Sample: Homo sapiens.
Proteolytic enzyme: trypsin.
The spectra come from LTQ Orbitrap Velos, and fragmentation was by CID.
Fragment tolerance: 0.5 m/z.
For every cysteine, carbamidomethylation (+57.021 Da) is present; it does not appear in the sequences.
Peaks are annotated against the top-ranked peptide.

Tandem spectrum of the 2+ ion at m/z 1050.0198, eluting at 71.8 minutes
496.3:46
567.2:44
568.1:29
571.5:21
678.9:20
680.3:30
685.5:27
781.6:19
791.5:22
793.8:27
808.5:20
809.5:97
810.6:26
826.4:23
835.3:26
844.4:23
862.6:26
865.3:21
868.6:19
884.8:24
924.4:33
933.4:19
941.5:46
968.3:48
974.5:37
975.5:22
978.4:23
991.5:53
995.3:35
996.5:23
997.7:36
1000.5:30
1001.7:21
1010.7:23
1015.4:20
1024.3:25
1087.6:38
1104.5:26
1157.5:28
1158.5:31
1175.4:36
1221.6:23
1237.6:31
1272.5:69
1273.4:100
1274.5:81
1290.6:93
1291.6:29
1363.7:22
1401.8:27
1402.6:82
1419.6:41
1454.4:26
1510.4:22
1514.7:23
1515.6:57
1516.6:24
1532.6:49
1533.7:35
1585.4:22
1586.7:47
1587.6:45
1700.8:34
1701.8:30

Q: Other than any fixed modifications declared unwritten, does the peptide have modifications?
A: Yes, the peptide is modified: a heavy SILAC label on R6 and a SILAC label on K19.

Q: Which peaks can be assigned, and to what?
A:
496.3 y_5
567.2 y_6 +A
680.3 y_7 +I
809.5 y_8 +E
924.4 y_9 +D
995.3 y_10 +A
1237.6 y_12 +EL
1514.7 y_14 +R[Label:13C(6)]D
991.5 b_8
1104.5 b_9 +L
1175.4 b_10 +A
1290.6 b_11 +D
1419.6 b_12 +E
1532.6 b_13 +I
978.4 y_10-NH3
844.4 b_7-H2O
1157.5 b_10-H2O
1158.5 b_10-NH3
1402.6 b_12-NH3
1515.6 b_13-NH3
1586.7 b_14-NH3
810.6 y_8 M+1
1291.6 b_11 M+1
1516.6 b_13-NH3 M+1
1533.7 b_13 M+1
1587.6 b_14-NH3 M+1

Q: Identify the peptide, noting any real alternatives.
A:
1. QAQQER[Label:13C(6)]DELADEIANSSGK[Label:2H(4)]: confident, 99%

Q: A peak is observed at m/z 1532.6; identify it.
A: The signal at m/z 1532.6 corresponds to b_13, namely the first 13 residues (QAQQERDELADEI), charge 1+.

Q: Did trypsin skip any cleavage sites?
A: There are none.

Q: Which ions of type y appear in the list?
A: y5, y6, y7, y8, y9, y10, y12 and y14.

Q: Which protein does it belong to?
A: Myosin-9 (MYH9, P35579), residues 1698 to 1716.